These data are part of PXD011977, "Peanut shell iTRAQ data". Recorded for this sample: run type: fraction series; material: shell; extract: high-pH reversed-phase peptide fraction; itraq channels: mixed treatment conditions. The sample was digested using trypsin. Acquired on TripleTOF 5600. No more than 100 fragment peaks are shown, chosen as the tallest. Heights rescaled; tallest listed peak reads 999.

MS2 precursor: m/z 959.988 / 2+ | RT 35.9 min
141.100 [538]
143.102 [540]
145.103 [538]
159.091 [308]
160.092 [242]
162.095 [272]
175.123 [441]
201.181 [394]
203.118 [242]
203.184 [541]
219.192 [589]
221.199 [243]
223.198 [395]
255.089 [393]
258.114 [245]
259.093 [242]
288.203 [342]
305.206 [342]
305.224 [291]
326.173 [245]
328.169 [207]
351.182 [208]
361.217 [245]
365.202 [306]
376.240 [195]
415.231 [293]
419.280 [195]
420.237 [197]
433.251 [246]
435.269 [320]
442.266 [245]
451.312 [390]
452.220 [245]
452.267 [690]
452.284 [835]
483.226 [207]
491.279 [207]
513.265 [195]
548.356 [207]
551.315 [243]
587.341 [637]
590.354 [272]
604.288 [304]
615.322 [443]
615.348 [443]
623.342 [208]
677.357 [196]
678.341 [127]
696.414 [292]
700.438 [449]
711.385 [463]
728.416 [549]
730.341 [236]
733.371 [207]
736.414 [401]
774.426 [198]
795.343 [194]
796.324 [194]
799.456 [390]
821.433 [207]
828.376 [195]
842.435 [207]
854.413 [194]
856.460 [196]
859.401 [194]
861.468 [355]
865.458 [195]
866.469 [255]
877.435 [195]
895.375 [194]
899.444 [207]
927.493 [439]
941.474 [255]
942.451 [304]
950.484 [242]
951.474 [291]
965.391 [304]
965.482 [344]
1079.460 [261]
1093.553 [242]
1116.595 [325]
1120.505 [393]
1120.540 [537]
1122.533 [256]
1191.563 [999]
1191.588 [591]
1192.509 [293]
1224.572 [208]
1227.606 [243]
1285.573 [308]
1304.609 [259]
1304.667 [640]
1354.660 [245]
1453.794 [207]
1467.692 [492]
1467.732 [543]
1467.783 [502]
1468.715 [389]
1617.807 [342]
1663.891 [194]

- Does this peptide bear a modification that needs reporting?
  Yes; an iTRAQ 8-plex tag on the N-terminus.

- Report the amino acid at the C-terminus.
  Arginine [R].

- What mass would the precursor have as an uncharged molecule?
  The expression (m/z − 1.00728) × 2 evaluates to 1917.961 Da.

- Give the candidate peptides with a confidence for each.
  [+304.2054]-FYLAGNQEQEFLR
Conf.: 0.99

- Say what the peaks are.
  288.203 is y2, 435.269 is y3, 452.284 is b1, 587.341 is a2, 615.348 is b2, 700.438 is a3, 728.416 is b3, 799.456 is b4, 951.474 is p-NH3²⁺, 1120.540 is y9, 1191.563 is y10, 1304.667 is y11, 1467.692 is b10-NH3, 1467.732 is y12

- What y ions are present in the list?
  y2, y3, y9, y10, y11 and y12.

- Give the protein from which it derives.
  Iso-Ara h3 (Q0GM57), residues 198 to 210 (not unique: other genes encoding it, 2).